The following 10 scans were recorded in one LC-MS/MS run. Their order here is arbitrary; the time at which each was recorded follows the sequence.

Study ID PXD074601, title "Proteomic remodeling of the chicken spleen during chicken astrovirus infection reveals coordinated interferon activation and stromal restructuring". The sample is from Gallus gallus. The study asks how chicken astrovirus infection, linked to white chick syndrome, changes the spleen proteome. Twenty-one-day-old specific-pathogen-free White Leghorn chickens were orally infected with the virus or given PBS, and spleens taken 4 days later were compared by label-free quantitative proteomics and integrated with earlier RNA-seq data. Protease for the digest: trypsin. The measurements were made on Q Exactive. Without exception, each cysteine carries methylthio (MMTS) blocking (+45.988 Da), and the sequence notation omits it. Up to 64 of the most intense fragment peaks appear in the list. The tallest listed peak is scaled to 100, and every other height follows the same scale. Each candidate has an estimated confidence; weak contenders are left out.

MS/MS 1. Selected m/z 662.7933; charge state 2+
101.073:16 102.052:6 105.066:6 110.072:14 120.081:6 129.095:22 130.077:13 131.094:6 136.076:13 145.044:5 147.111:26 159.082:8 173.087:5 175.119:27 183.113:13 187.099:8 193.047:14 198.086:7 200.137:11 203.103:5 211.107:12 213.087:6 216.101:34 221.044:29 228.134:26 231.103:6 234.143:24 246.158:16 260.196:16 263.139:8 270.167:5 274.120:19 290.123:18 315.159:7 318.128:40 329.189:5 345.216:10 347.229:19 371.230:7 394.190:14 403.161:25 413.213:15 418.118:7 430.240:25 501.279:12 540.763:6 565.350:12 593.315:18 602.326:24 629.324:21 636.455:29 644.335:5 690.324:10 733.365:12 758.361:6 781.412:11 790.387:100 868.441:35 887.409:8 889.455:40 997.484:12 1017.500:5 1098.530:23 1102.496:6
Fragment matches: [(175.119, "y1"), (430.240, "y4"), (501.279, "y5"), (602.326, "y6"), (733.365, "y7"), (790.387, "y8"), (889.455, "y9"), (221.044, "b2"), (413.213, "y4-17"), (418.118, "b4-18"), (193.047, "a2")]
Proposed peptide: CASQVGMTAPGTR (0.99)
Probably co-isolated: SAPHAEPPPSGAEEPDLER (3+, m/z 662.64): y5 629.324, b7 690.324, y7 887.409, y10 1102.496
RT: 46.0 min

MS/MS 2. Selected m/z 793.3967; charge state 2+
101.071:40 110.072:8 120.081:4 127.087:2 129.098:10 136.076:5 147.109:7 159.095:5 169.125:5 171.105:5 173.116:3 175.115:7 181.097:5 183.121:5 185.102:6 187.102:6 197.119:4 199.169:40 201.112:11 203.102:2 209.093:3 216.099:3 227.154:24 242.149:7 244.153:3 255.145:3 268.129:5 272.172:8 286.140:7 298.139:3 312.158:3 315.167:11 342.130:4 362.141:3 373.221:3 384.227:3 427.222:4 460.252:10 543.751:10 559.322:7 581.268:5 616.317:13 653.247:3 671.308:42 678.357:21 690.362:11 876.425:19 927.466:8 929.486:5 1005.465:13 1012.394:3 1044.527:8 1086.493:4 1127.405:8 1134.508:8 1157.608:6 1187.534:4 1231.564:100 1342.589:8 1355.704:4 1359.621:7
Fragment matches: [(272.172, "y2"), (373.221, "y3"), (460.252, "y4"), (559.322, "y5"), (690.362, "y6"), (876.425, "y8"), (1005.465, "y9"), (1134.508, "y10"), (1231.564, "y11"), (1359.621, "y12"), (255.145, "y2-17"), (1342.589, "y12-17"), (671.308, "y12-18^2"), (268.129, "internal STP-18"), (286.140, "internal STP"), (101.071, "imm(Q)")]
Proposed peptide: LIQPEEGEMVSTPR (0.99)
RT: 68.6 min

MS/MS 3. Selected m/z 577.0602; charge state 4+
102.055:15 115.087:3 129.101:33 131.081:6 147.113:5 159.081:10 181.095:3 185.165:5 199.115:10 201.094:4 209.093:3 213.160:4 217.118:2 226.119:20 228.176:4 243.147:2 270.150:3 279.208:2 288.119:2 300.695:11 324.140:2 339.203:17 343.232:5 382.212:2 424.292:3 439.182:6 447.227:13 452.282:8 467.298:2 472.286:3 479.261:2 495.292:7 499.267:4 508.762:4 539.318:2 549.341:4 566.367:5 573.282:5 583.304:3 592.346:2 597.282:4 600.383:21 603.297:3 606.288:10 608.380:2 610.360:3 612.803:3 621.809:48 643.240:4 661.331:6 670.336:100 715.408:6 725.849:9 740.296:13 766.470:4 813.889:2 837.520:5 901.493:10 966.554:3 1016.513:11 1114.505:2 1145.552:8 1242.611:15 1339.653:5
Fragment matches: [(147.113, "y1"), (343.232, "y3"), (600.383, "y5"), (300.695, "y5^2"), (715.408, "y6"), (901.493, "y7"), (1016.513, "y8"), (508.762, "y8^2"), (1145.552, "y9"), (573.282, "y9^2"), (1242.611, "y10"), (621.809, "y10^2"), (1339.653, "y11"), (670.336, "y11^2"), (447.227, "y11^3"), (813.889, "y14^2"), (566.367, "b5"), (837.520, "b8"), (966.554, "b9"), (129.101, "y1-18"), (612.803, "y10-18^2"), (661.331, "y11-18^2"), (725.849, "y12-18^2"), (549.341, "b5-17"), (226.119, "internal PQ"), (288.119, "internal SAE"), (339.203, "internal PQL"), (439.182, "internal PPED"), (467.298, "internal KPQL"), (539.318, "internal PQLLS"), (610.360, "internal PQLLSA"), (643.240, "internal PEDWD"), (102.055, "imm(E)")]
Proposed peptide: VKPQLLSAEPPEDWDTRPVK (0.99)
RT: 85.8 min

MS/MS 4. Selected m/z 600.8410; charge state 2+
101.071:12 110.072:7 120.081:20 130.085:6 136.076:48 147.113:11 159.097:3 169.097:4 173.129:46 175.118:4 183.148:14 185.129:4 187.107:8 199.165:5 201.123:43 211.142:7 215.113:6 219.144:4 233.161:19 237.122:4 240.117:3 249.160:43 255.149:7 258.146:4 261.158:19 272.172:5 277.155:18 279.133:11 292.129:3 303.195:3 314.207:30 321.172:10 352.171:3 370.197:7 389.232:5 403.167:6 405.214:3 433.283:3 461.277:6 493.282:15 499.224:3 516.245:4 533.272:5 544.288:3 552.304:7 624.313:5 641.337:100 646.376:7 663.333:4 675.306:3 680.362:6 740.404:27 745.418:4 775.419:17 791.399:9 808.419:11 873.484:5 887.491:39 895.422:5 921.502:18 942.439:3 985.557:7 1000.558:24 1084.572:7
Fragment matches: [(175.118, "y1"), (272.172, "y2"), (544.288, "y5"), (641.337, "y6"), (321.172, "y6^2"), (740.404, "y7"), (1000.558, "y9"), (201.123, "b2"), (314.207, "b3"), (461.277, "b4"), (255.149, "y2-17"), (624.313, "y6-17"), (173.129, "a2"), (433.283, "a4"), (169.097, "internal AP"), (261.158, "internal LF"), (120.081, "imm(F)")]
Proposed peptide: SILFVPNSAPR (0.99)
RT: 89.4 min

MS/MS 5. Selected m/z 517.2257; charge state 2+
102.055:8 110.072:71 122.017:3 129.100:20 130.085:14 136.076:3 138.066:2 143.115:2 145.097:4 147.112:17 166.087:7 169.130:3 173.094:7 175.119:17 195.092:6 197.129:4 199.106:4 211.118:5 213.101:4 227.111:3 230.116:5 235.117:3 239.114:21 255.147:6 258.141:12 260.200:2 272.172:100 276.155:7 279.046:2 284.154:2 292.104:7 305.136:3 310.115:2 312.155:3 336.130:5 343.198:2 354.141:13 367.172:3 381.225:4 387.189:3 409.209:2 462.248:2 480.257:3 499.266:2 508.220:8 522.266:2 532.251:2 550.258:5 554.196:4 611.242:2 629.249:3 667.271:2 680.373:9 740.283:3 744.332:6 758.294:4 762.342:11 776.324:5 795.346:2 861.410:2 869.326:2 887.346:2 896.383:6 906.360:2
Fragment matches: [(147.112, "y1"), (276.155, "y2"), (554.196, "y4"), (667.271, "y5"), (795.346, "y6"), (896.383, "y7"), (239.114, "b2"), (367.172, "b3"), (480.257, "b4"), (629.249, "b5"), (758.294, "b6"), (887.346, "b7"), (130.085, "y1-17"), (258.141, "y2-18"), (387.189, "y3-18"), (462.248, "b4-18"), (611.242, "b5-18"), (740.283, "b6-18"), (869.326, "b7-18"), (211.118, "a2"), (508.220, "precursor-18^2"), (343.198, "internal TQL"), (102.055, "imm(E)"), (110.072, "imm(H)")]
Proposed peptide: HTQLCEEK (0.99)
RT: 27.5 min

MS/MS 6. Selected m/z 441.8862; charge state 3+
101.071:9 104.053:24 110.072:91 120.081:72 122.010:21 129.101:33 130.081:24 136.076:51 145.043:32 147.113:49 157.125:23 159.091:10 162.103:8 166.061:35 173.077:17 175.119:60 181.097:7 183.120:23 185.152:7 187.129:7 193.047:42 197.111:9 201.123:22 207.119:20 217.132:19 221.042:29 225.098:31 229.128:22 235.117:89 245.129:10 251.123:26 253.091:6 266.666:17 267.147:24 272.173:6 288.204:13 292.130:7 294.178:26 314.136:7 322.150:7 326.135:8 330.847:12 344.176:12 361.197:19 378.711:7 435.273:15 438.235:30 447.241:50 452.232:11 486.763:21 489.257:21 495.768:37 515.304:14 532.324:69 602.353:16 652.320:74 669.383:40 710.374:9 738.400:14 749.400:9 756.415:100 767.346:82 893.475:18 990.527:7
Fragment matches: [(175.119, "y1"), (288.204, "y2"), (435.273, "y3"), (532.324, "y4"), (266.666, "y4^2"), (669.383, "y5"), (756.415, "y6"), (378.711, "y6^2"), (893.475, "y7"), (447.241, "y7^2"), (990.527, "y8"), (495.768, "y8^2"), (330.847, "y8^3"), (221.042, "b2"), (738.400, "y6-18"), (438.235, "y7-18^2"), (486.763, "y8-18^2"), (122.010, "a1"), (193.047, "a2"), (217.132, "internal PF-28"), (225.098, "internal HS"), (235.117, "internal PH"), (245.129, "internal PF"), (322.150, "internal PHS"), (110.072, "imm(H)"), (120.081, "imm(F)")]
Proposed peptide: CAIPHSHPFLR (0.99)
RT: 62.9 min

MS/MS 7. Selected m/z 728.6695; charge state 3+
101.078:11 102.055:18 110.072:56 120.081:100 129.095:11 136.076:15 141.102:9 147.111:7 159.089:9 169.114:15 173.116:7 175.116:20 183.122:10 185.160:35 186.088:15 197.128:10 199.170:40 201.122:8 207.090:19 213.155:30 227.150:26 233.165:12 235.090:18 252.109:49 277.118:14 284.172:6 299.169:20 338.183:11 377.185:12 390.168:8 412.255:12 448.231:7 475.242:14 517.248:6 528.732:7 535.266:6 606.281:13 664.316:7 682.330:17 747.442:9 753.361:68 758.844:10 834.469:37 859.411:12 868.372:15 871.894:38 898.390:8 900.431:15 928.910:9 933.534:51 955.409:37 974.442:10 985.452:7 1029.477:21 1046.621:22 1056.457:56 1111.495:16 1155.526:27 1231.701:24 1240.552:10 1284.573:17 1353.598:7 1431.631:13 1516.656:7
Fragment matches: [(175.116, "y1"), (338.183, "y2"), (475.242, "y3"), (606.281, "y4"), (868.372, "y6"), (955.409, "y7"), (1056.457, "y8"), (528.732, "y8^2"), (1155.526, "y9"), (1284.573, "y10"), (252.109, "b2"), (448.231, "b4"), (535.266, "b5"), (682.330, "b6"), (753.361, "b7"), (377.185, "b7^2"), (900.431, "b8"), (1029.477, "b9"), (1431.631, "b13"), (517.248, "b5-18"), (664.316, "b6-18"), (197.128, "internal PV"), (201.122, "internal VT"), (277.118, "internal FE"), (102.055, "imm(E)"), (110.072, "imm(H)"), (120.081, "imm(F)"), (136.076, "imm(Y)")]
Proposed peptide: HNPVSFAFEVTSDFMHYR (0.99)
RT: 153.3 min

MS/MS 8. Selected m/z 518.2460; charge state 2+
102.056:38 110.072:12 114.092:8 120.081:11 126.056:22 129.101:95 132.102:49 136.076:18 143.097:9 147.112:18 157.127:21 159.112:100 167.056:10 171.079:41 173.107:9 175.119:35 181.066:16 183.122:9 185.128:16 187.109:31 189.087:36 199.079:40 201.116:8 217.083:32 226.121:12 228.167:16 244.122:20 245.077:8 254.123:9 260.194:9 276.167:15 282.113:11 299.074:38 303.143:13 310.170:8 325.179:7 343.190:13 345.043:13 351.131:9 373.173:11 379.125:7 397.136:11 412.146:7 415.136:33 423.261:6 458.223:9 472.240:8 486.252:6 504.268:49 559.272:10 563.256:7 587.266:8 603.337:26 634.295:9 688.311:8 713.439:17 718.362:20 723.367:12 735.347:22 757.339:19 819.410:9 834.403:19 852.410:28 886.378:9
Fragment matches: [(132.102, "y1"), (504.268, "y4"), (603.337, "y5"), (718.362, "y6"), (819.410, "y7"), (217.083, "b2"), (114.092, "y1-18"), (486.252, "y4-18"), (244.122, "y4-17^2"), (757.339, "b7-18"), (886.378, "b8-18"), (102.056, "a1"), (189.087, "a2"), (373.173, "internal KDE"), (458.223, "internal DVKD"), (472.240, "internal VKDE")]
Proposed peptide: ESTDVKDEL (0.99)
RT: 44.3 min

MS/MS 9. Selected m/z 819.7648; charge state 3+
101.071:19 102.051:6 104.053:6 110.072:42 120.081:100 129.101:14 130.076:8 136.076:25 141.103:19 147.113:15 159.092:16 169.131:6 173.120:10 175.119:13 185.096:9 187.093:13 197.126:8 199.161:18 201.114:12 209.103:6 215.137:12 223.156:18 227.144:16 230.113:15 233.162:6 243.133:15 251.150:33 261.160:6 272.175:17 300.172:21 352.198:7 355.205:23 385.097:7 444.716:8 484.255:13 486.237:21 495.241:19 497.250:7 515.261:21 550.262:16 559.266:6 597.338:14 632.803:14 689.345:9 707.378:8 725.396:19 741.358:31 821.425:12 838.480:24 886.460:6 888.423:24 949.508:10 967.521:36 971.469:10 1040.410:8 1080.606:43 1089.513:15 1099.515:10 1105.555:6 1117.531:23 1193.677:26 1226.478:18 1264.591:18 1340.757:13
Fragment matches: [(147.113, "y1"), (355.205, "y3"), (484.255, "y4"), (597.338, "y5"), (725.396, "y6"), (838.480, "y7"), (967.521, "y8"), (1080.606, "y9"), (1340.757, "y11"), (251.150, "b2"), (352.198, "b3"), (515.261, "b4"), (741.358, "b6"), (888.423, "b7"), (444.716, "b7^2"), (495.241, "b8^2"), (1117.531, "b9"), (559.266, "b9^2"), (1264.591, "b10"), (632.803, "b10^2"), (689.345, "b11^2"), (129.101, "y1-18"), (707.378, "y6-18"), (949.508, "y8-18"), (497.250, "b4-18"), (971.469, "b8-18"), (486.237, "b8-18^2"), (1099.515, "b9-18"), (550.262, "b9-18^2"), (223.156, "a2"), (209.103, "internal HA"), (230.113, "internal TQ"), (233.162, "internal FL-28"), (243.133, "internal LE"), (261.160, "internal FL"), (101.071, "imm(Q)"), (110.072, "imm(H)"), (120.081, "imm(F)"), (136.076, "imm(Y)")]
Proposed peptide: HLTYPEFTQFLLEIQLEHAK (0.99)
RT: 147.3 min

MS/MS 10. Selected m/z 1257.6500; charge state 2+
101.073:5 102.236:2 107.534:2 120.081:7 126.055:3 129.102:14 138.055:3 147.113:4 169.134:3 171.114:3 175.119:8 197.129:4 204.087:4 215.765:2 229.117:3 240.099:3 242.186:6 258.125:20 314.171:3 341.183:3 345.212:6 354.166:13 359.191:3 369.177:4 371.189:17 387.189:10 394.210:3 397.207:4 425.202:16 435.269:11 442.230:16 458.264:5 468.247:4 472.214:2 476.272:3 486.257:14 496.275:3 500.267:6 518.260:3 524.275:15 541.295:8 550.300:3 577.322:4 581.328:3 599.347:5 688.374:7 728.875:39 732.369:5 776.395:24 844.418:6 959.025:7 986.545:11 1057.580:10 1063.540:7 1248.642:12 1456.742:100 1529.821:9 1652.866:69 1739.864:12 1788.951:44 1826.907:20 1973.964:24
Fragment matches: [(175.119, "y1"), (435.269, "y3"), (550.300, "y4"), (776.395, "y6"), (1063.540, "y9"), (1456.742, "y13"), (728.875, "y13^2"), (1652.866, "y15"), (1739.864, "y16"), (1826.907, "y17"), (1973.964, "y18"), (371.189, "b3"), (442.230, "b4"), (541.295, "b5"), (688.374, "b6"), (240.099, "b2-18"), (354.166, "b3-17"), (425.202, "b4-17"), (524.275, "b5-17"), (844.418, "b8-18"), (1248.642, "precursor-18^2"), (169.134, "internal PV-28"), (171.114, "internal AV"), (197.129, "internal PV"), (314.171, "internal ELA"), (394.210, "internal PPAQ"), (120.081, "imm(F)")]
Proposed peptide: QELAVFSSPVPPAQVSTPEDFIR (0.99)
RT: 138.1 min